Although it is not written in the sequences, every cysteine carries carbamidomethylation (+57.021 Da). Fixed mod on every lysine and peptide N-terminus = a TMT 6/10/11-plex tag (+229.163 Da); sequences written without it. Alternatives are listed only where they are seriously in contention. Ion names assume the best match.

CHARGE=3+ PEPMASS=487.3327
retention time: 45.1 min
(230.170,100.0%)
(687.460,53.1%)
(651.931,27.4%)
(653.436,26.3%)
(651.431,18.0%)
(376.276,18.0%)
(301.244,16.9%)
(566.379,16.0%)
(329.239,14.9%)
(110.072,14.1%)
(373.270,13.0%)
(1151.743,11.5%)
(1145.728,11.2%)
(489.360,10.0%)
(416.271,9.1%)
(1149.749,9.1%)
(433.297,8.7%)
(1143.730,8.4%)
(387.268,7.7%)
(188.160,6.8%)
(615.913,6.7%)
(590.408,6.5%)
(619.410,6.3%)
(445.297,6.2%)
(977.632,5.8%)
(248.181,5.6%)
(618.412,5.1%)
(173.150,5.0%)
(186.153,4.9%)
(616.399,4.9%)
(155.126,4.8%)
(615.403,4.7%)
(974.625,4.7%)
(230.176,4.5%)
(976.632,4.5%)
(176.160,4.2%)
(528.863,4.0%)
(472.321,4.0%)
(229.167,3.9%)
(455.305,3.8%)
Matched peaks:
mz,ion
376.28,y1 +K
489.36,y2 +L
590.41,y3 +T
687.46,y4 +P
566.38,y6 2+ +SK
329.24,b1 +V
416.27,b2 +S
387.27,b3 2+ +K
301.24,a1
230.17,whole tag
Peptide: VSKPTLK, 0.99
PTMs: only the fixed ones
Calculated monoisotopic mass: 1458.9742 Da
Precursor mass error: +1.4 ppm
Matched intensity: 50%
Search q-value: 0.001
Measured neutral mass: 1458.976 Da
Termini: one end was not made by the enzyme

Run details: Taxon: Homo sapiens. Conditions of this sample: run type: fraction series; material: cells; fraction: 8. Proteins were digested with trypsin. Instrument = Q Exactive HF; fragmentation = HCD.